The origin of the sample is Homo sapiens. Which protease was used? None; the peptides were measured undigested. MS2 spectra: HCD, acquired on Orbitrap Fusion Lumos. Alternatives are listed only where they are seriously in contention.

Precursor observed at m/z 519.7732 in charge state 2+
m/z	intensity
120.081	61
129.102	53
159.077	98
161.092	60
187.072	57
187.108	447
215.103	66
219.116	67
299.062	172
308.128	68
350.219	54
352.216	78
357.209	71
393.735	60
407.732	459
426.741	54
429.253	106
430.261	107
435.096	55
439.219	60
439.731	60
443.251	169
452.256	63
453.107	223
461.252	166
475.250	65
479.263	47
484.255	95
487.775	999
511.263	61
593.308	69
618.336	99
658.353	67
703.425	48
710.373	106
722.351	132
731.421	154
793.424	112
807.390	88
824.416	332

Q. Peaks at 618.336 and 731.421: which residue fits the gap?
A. The two peaks differ by 113.085; this matches leucine or isoleucine (L/I), residue mass 113.084.

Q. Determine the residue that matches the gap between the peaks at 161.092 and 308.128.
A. The spacing comes out at 147.036. That corresponds to methionine (M) with oxidation, residue mass 147.035.

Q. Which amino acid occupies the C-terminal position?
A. Alanine [A].

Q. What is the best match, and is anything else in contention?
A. DAFRKIM[Oxidation]AA
Confidence: 99%

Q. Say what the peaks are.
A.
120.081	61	imm(F)
129.102	53	unassigned
159.077	98	a2
161.092	60	y2
187.072	57	b2
187.108	447	unassigned
215.103	66	unassigned
219.116	67	unassigned
299.062	172	unassigned
308.128	68	y3
350.219	54	unassigned
352.216	78	unassigned
357.209	71	b6-H2O(2+)
393.735	60	unassigned
407.732	459	unassigned
426.741	54	y7(2+)
429.253	106	unassigned
430.261	107	unassigned
435.096	55	unassigned
439.219	60	unassigned
439.731	60	b7(2+)
443.251	169	unassigned
452.256	63	unassigned
453.107	223	unassigned
461.252	166	unassigned
475.250	65	b8(2+)
479.263	47	unassigned
484.255	95	unassigned
487.775	999	precursor-CH4SO(2+)
511.263	61	precursor-NH3(2+)
593.308	69	unassigned
618.336	99	b5
658.353	67	unassigned
703.425	48	a6
710.373	106	unassigned
722.351	132	unassigned
731.421	154	b6
793.424	112	unassigned
807.390	88	unassigned
824.416	332	unassigned

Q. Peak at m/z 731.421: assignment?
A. That peak, m/z 731.421, is b6: the first 6 residues (DAFRKI), charge 1+.

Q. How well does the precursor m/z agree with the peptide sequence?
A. Calculation gives m/z 519.7737, hence an error of -0.9 ppm.

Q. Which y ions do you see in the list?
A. y2, y3 and y7.